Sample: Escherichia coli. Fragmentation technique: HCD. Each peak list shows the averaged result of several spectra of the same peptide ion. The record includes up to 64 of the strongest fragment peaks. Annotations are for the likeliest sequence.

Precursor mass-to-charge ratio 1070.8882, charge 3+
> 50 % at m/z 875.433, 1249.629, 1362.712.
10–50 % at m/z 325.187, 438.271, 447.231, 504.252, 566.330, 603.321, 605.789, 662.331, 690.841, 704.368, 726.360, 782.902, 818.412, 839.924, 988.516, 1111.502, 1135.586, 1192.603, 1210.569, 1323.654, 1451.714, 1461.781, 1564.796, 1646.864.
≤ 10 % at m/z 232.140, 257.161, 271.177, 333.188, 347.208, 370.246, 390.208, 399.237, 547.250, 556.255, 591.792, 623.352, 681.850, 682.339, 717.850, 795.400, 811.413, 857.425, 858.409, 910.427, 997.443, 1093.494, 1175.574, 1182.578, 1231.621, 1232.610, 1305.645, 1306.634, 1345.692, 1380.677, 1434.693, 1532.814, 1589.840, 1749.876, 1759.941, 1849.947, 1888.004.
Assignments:
ion	m/z
y2+	232.14
b3+	325.19
y3+	333.19
y4+	390.21
b4+	438.27
y5+	447.23
y6+	504.25
b5+	566.33
y7+	603.32
b6+	623.35
y8+	704.37
b8+	795.40
y9+	818.41
y10-H2O+	857.43
y10-NH3+	858.41
y10+	875.43
b9+	910.43
y11+	988.52
b11-H2O+	1093.49
b11+	1111.50
y12+	1135.59
y13-NH3+	1175.57
a12+	1182.58
y13+	1192.60
b12+	1210.57
y14-H2O+	1231.62
y14-NH3+	1232.61
y14+	1249.63
b13-H2O+	1305.65
b13-NH3+	1306.63
b13+	1323.65
y15-NH3+	1345.69
y15+	1362.71
b14+	1380.68
b15-NH3+	1434.69
b15+	1451.71
y16+	1461.78
y17+	1532.81
b16+	1564.80
y18+	1589.84
y19+	1646.86
b19+	1749.88
y20+	1759.94
y22+	1888.00
Candidate peptides:
#1 PVQIQGGDDSNVIGAIGGAVLGGFLGNTVGGGTGR (prob. 99%)
Modified residues: none
Elemental formula: C137H224N42O47
Cleavages seen: 29 of 34
Species: Escherichia coli
Order taken from the database: P1-Q3, G7-D8, S10-N11, G34-R35